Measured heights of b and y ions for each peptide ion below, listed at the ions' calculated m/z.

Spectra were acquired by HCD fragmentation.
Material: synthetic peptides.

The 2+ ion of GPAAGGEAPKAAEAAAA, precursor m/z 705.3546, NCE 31
155.0815 (50) "b2", 161.0921 (46) "y2",
226.1186 (100) "b3", 232.1292 (10) "y3",
297.1557 (74) "b4", 303.1663 (4) "y4",
354.1772 (25) "b5", 411.1987 (8) "b6",
454.2352 (5) "b11^2", 489.7538 (14) "b12^2",
540.2413 (30) "b7", 554.2751 (36) "b13^2",
589.7936 (62) "b14^2", 611.2784 (56) "b8",
625.3122 (60) "b15^2", 660.8307 (19) "b16^2",
708.3311 (8) "b9", 799.4308 (39) "y9",
836.4261 (12) "b10", 907.4632 (17) "b11",
978.5003 (26) "b12", 1056.5320 (11) "y12",
1107.5430 (13) "b13", 1113.5535 (56) "y13",
1178.5801 (20) "b14", 1184.5906 (20) "y14",
1249.6172 (25) "b15", 1255.6277 (13) "y15"

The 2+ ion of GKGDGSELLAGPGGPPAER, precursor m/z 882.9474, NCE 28
175.1190 (11) "y1", 186.1237 (8) "b2",
358.1721 (19) "b4", 415.1936 (2) "b5",
472.2514 (2) "y4", 502.2256 (6) "b6",
569.3042 (18) "y5", 626.3256 (10) "y6",
631.2682 (12) "b7", 683.3471 (4) "y7",
744.3522 (23) "b8", 780.3999 (48) "y8",
790.3892 (10) "y17^2", 837.4213 (100) "y9",
854.4366 (6) "y18^2", 857.4363 (41) "b9",
908.4584 (86) "y10", 928.4734 (56) "b10",
985.4949 (21) "b11", 1021.5425 (49) "y11",
1082.5476 (2) "b12", 1134.6266 (20) "y12",
1139.5691 (3) "b13", 1196.5906 (10) "b14",
1263.6692 (8) "y13", 1350.7012 (5) "y14",
1407.7227 (15) "y15", 1579.7711 (6) "y17",
1590.7759 (3) "b18"

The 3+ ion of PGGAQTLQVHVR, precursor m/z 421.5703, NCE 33
155.0815 (16) "b2", 175.1190 (46) "y1",
206.1268 (18) "y3^2", 212.1030 (24) "b3",
255.6610 (5) "y4^2", 274.1874 (31) "y2",
283.1401 (32) "b4", 319.6903 (2) "y5^2",
411.1987 (24) "b5", 411.2463 (69) "y3",
426.7561 (2) "y7^2", 490.7854 (1) "y8^2",
510.3147 (74) "y4", 512.2463 (25) "b6",
583.3254 (7) "y11^2", 625.3304 (6) "b7",
638.3733 (100) "y5", 751.4573 (31) "y6",
753.3890 (2) "b8", 852.5050 (29) "y7",
980.5636 (4) "y8"

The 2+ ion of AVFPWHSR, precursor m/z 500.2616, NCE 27
171.1128 (29) "b2", 175.1190 (3) "y1",
262.1510 (4) "y2", 293.1483 (5) "y4^2",
318.1812 (7) "b3", 341.6746 (74) "y5^2",
399.2099 (10) "y3", 415.2088 (88) "y6^2",
464.7430 (2) "y7^2", 585.2892 (14) "y4",
682.3420 (100) "y5", 829.4104 (32) "y6"

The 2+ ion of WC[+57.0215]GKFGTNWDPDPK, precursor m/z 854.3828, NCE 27
147.1128 (4) "y1", 244.1656 (100) "y2",
347.1172 (11) "b2", 456.2453 (43) "y4",
532.2336 (4) "b4", 571.2722 (4) "y5",
679.3021 (8) "b5", 681.3279 (2) "y12^2",
732.8037 (2) "b12^2", 761.3432 (4) "y13^2",
837.3712 (4) "b7", 871.3945 (2) "y7",
1029.4636 (9) "y9", 1176.5320 (11) "y10",
1252.5204 (34) "b10", 1361.6484 (8) "y12",
1464.6001 (34) "b12"

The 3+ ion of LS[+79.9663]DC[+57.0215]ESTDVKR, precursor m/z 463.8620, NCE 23
175.1190 (19) "y1", 201.6448 (49) "y3^2",
259.1583 (3) "y4^2", 281.0897 (17) "b2",
303.2139 (15) "y2", 309.6821 (9) "y5^2",
353.1981 (41) "y6^2", 402.2823 (21) "y3",
417.7194 (24) "y7^2", 497.7347 (97) "y8^2",
517.3093 (31) "y4", 555.2482 (84) "y9^2",
556.1473 (3) "b4", 618.3569 (27) "y5",
638.7474 (100) "y10^2", 685.1899 (5) "b5",
705.3890 (39) "y6", 834.4316 (19) "y7",
988.2965 (3) "b8"

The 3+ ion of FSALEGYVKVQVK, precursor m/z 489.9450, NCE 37
147.1128 (49) "y1", 235.1077 (38) "b2",
246.1812 (37) "y2", 301.2052 (2) "y5^2",
306.1448 (3) "b3", 350.7394 (11) "y6^2",
374.2398 (35) "y3", 419.2289 (3) "b4",
432.2711 (11) "y7^2", 460.7818 (44) "y8^2",
473.3082 (71) "y4", 525.3031 (47) "y9^2",
581.8452 (31) "y10^2", 601.4032 (79) "y5",
617.3637 (18) "y11^2", 660.8797 (13) "y12^2",
700.4716 (62) "y6", 863.5349 (25) "y7",
920.5564 (100) "y8", 1049.5990 (62) "y9",
1162.6830 (9) "y10"

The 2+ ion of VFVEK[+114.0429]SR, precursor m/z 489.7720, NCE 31
175.1190 (4) "y1", 247.1441 (34) "b2",
262.1510 (5) "y2", 346.2125 (2) "b3",
366.7036 (5) "y5^2", 440.2378 (5) "y6^2",
504.2889 (15) "y3", 633.3315 (55) "y4",
732.3999 (100) "y5", 879.4683 (24) "y6"

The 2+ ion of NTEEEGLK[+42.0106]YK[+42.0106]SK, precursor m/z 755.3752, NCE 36
147.1128 (10) "y1", 216.0979 (65) "b2",
234.1448 (42) "y2", 345.1405 (15) "b3",
404.2504 (88) "y3", 474.1831 (6) "b4",
567.3137 (100) "y4", 737.4192 (68) "y5",
850.5033 (15) "y6", 907.5247 (59) "y7",
1036.5674 (30) "y8", 1165.6100 (23) "y9",
1294.6525 (13) "y10"

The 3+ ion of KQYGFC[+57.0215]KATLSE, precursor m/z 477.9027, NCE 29
148.0604 (100) "y1", 235.0925 (56) "y2",
257.1608 (5) "b2", 420.2242 (7) "b3",
478.2313 (6) "y8^2", 492.2420 (3) "b8^2",
520.2613 (2) "y5", 542.7659 (16) "b9^2",
599.3079 (12) "b10^2", 624.3140 (12) "b5",
642.8239 (6) "b11^2", 648.3563 (3) "y6",
784.3447 (8) "b6", 808.3869 (3) "y7",
912.4396 (3) "b7", 983.4767 (2) "b8"

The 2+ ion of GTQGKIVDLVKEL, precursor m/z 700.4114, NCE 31
159.0764 (7) "b2", 261.1445 (6) "y2",
287.1350 (11) "b3", 344.1565 (10) "b4",
389.2395 (90) "y3", 472.2514 (16) "b5",
488.3079 (11) "y4", 585.3355 (31) "b6",
601.3920 (8) "y5", 621.3768 (7) "y11^2",
634.8641 (88) "b12^2", 684.4039 (35) "b7",
716.4189 (23) "y6", 799.4308 (45) "b8",
815.4873 (14) "y7", 912.5149 (48) "b9",
928.5714 (14) "y8", 1011.5833 (100) "b10"